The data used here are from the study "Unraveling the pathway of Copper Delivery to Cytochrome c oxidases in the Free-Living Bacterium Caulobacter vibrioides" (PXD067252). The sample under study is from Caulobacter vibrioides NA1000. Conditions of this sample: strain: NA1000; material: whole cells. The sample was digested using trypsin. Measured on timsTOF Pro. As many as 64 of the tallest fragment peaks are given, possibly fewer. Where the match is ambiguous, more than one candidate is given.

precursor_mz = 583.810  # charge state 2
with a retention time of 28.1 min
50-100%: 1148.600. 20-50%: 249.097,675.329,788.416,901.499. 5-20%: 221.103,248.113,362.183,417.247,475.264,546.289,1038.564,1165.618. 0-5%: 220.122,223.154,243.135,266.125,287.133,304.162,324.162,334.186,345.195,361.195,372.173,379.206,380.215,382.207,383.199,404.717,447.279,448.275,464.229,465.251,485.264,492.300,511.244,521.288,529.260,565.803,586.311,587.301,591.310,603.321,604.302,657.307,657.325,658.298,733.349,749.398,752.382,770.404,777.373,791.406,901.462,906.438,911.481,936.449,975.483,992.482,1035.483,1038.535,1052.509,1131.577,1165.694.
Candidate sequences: {"QHILEELER": "high"}
Elemental formula: C50H83N15O17; Calculated monoisotopic mass: 1165.6091 Da
Fragment ions:
243.14	int(LE)
248.11	b2-H2O
249.10	b2-NH3
266.13	b2
287.13	y2-NH3
304.16	y2
361.20	b3-H2O
362.18	b3-NH3
379.21	b3
417.25	y3
475.26	b4-NH3
485.26	int(ILEE)
529.26	y4-NH3
546.29	y4
603.32	b5-H2O
657.33	y5-H2O
658.30	y5-NH3
675.33	y5
733.35	b6-NH3
770.40	y6-H2O
788.42	y6
901.50	y7
975.48	b8-NH3
1038.56	y8